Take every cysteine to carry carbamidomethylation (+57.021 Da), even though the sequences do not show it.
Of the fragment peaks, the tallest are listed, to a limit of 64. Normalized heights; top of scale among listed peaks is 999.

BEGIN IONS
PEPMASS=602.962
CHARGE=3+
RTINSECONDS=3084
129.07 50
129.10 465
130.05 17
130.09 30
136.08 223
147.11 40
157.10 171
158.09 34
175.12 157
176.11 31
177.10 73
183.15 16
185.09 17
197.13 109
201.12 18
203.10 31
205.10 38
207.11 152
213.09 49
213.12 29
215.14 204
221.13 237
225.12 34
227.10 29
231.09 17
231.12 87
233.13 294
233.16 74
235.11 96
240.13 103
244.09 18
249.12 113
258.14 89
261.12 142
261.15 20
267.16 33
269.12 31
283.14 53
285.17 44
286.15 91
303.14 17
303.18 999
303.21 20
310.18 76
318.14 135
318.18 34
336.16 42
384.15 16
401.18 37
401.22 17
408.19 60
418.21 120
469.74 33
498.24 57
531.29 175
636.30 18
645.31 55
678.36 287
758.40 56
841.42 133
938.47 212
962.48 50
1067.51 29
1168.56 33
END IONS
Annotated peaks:
175.12 y1
303.18 y2
418.21 y3
531.29 y4
678.36 y5
841.42 y6
938.47 y7
469.74 y7^2
1067.51 y8
1168.56 y9
157.10 b2
258.14 b3
158.09 y1-17
285.17 y2-18
286.15 y2-17
401.18 y3-17
240.13 b3-18
129.10 a2
201.12 int(VT)
207.11 int(FS-28)
221.13 int(TF-28)
227.10 int(EP)
231.12 int(TF-18)
233.13 int(PY-28)
235.11 int(FS)
244.09 int(DQ)
249.12 int(TF)
261.12 int(PY)
318.14 int(TFS-18)
336.16 int(TFS)
408.19 int(PYF)
136.08 imm. Y
Interpretation: GVTFSFTEPYFLDQR
Confidence: confident, 99%
PTMs: none | Formula: C85H119N19O25 | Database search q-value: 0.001

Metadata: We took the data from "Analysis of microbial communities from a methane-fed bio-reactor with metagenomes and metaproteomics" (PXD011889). The sample: organism: bioreactor microbial community (Methylocystis, Pseudoxanthomonas, Meiothermus); treatment: methane with selenate as electron acceptor. Enzyme used for proteolysis: trypsin. Note that the data were acquired on Q Exactive Plus with HCD fragmentation.